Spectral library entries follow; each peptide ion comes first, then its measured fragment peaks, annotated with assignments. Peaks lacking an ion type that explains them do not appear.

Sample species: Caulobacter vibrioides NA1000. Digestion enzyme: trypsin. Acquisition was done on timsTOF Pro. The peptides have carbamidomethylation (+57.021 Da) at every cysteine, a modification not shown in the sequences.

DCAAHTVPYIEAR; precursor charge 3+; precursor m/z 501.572
748.396; 100 <y6>
651.347; 62 <y5>
488.281; 53 <y4>
638.234; 27 <b6-H2O>
656.246; 26 <b6>
755.308; 26 <b7>
737.301; 18 <b7-H2O>
246.154; 13 <y2>
527.202; 12 <a5>
543.287; 9 <y9²⁺>
847.467; 9 <y7>
948.504; 8 <y8>
381.187; 8 <internal AAHT>
1015.428; 6 <b9>
555.193; 6 <b5>
347.101; 6 <b3>
276.065; 6 <b2>
628.248; 5 <a6>
534.288; 5 <y9-H2O²⁺>
605.317; 5 <y11-H2O²⁺>
614.330; 5 <y11²⁺>
328.628; 4 <b6²⁺>
229.128; 4 <y2-NH3>
471.255; 4 <y4-NH3>
How sure: 99%

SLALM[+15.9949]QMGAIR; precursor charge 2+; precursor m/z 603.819
1006.517; 100 <y9>
675.360; 78 <y6>
547.301; 74 <y5>
935.483; 45 <y8>
416.260; 42 <y4>
272.159; 31 <b3>
871.481; 27 <y8-CH4SO>
822.396; 27 <y7>
411.701; 26 <y7²⁺>
758.393; 24 <y7-CH4SO>
942.516; 13 <y9-CH4SO>
385.245; 12 <b4>
571.820; 9 <prec-CH4SO²⁺>
658.340; 8 <y6-NH3>
595.306; 7 <prec-NH3²⁺>
989.489; 7 <y9-NH3>
560.303; 7 <y10²⁺>
514.269; 7 <b5-H2O>
791.382; 6 <b7>
359.243; 6 <y3>
How sure: 99%

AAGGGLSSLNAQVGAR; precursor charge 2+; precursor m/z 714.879
1002.530; 100 <y10>
915.501; 49 <y9>
399.234; 40 <a6>
828.469; 40 <y8>
303.177; 38 <y3>
601.341; 37 <y6>
530.302; 22 <y5>
496.250; 17 <b7-H2O>
1286.679; 16 <y14>
402.247; 16 <y4>
356.193; 15 <internal AQVG>
514.264; 15 <b7>
427.230; 14 <b6>
1115.623; 14 <y11>
486.268; 11 <a7>
696.372; 10 <b9-H2O>
601.296; 10 <b8>
1268.662; 10 <y14-H2O>
314.146; 9 <b5>
1229.653; 9 <y13>
286.148; 8 <y3-NH3>
643.844; 8 <y14²⁺>
583.281; 7 <b8-H2O>
828.422; 7 <b10>
1126.583; 6 <b13>
897.490; 5 <y9-H2O>
810.401; 4 <b10-H2O>
How sure: 99%